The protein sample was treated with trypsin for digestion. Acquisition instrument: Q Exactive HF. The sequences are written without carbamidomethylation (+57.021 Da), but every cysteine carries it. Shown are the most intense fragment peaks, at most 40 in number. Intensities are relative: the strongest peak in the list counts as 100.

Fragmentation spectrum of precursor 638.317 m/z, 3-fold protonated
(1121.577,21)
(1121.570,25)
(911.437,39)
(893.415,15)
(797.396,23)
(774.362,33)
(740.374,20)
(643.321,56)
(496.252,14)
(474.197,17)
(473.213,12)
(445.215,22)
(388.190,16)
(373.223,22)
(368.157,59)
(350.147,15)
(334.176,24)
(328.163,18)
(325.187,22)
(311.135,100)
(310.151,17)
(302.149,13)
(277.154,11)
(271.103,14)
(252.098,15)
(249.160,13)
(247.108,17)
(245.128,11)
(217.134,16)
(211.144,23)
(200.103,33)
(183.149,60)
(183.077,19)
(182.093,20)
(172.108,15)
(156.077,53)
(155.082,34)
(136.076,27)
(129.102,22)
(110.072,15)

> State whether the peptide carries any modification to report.
Negative.

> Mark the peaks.
imm(H) 110.072, imm(Y) 136.076, internal GP 155.082, y1 156.077, a2 172.108, b2-H2O 182.093, b2-NH3 183.077, internal PI-CO 183.149, b2 200.103, internal PI 211.144, internal PF-CO 217.134, internal PF 245.128, internal YL-CO 249.160, y2 271.103, internal YL 277.154, internal GPF 302.149, b3-H2O 310.151, b3-NH3 311.135, internal PIN 325.187, b3 328.163, internal YLG 334.176, y3-H2O 350.147, y3 368.157, internal PFK 373.223, b4-H2O 473.213, b4-NH3 474.197, y4 496.252, y5 643.321, y6 740.374, b7-H2O 774.362, y7 797.396, y8 911.437, y10 1121.577

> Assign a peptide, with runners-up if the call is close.
1) QAQYLGMPINGPFKPDH 0.99

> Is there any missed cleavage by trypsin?
No site was missed.